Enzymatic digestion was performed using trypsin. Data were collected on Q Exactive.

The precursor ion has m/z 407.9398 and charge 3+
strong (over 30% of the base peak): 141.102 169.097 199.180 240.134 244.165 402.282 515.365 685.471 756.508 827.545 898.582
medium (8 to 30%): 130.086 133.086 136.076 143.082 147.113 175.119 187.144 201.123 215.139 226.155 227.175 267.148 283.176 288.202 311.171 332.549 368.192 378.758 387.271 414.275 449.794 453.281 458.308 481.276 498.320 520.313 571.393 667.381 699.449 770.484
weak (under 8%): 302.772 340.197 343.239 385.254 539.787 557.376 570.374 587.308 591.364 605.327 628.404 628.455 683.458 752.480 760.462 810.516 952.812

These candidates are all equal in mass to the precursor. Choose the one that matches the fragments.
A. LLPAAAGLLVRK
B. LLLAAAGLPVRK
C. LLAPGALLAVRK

Answer: A
In terms of matched b and y ions, the counts are 14 for A, 4 for B and 6 for C.

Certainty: 99%
Ion assignments: 199.180 is a2; 827.545 is y8; 169.097 is internal PA; 141.102 is internal PA-28; 898.582 is y9; 685.471 is y6; 756.508 is y7; 240.134 is internal PAA; 402.282 is y3; 515.365 is y4; 498.320 is y10^2+; 332.549 is y10^3+; 227.175 is b2; 449.794 is y9^2+; 368.192 is internal PAAAG; 147.113 is y1; 311.171 is internal PAAA; 481.276 is internal PAAAGL; 414.275 is y8^2+; 130.086 is y1-17; 143.082 is internal AA; 378.758 is y7^2+; 628.455 is y5; 385.254 is y3-17; 343.239 is y6^2+; 810.516 is y8-17